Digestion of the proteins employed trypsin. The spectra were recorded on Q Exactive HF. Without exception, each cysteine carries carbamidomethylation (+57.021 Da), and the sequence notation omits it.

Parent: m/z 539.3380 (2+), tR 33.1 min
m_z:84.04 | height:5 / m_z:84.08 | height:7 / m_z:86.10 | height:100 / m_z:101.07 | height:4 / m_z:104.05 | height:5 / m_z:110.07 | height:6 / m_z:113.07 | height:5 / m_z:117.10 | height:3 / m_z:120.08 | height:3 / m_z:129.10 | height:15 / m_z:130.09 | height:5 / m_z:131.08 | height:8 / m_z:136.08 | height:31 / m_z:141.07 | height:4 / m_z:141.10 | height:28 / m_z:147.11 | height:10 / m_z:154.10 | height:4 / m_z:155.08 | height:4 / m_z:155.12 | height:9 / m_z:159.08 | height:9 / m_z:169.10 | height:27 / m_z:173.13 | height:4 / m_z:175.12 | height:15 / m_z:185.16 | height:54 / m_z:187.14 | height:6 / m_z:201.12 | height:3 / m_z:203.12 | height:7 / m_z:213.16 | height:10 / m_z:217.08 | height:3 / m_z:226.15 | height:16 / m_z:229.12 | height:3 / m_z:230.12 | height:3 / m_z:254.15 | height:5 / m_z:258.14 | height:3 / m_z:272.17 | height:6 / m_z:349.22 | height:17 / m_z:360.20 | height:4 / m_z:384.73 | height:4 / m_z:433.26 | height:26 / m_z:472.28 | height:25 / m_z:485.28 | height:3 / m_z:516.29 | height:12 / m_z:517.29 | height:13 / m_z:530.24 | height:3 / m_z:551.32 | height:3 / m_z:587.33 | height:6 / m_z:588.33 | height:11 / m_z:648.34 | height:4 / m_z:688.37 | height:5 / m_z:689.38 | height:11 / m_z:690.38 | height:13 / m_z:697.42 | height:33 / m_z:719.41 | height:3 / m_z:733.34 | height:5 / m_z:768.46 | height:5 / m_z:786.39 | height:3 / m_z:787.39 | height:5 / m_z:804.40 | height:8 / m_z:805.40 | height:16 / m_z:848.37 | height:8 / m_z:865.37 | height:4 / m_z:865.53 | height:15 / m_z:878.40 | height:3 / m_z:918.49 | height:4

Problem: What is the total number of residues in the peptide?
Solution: Peptide length = 10 residues.

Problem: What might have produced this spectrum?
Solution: VIPAPKPVEK [high]

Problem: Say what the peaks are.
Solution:
- 86.10: imm(L/I)
- 185.16: a2
- 697.42: y6
- 141.10: int PA-28
- 169.10: int PA
- 433.26: y8^2
- 472.28: y4
- 349.22: y6^2
- 226.15: int PK
- 129.10: y1-18
- 213.16: b2
- 147.11: y1
- 84.08: imm(K-17)
- 130.09: y1-17
- 768.46: y7
- 84.04: imm(E-18)
- 384.73: y7^2
- 229.12: int VE
- 258.14: y2-18
- 551.32: int PKPVE
- 201.12: int VE-28

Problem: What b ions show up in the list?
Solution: b2.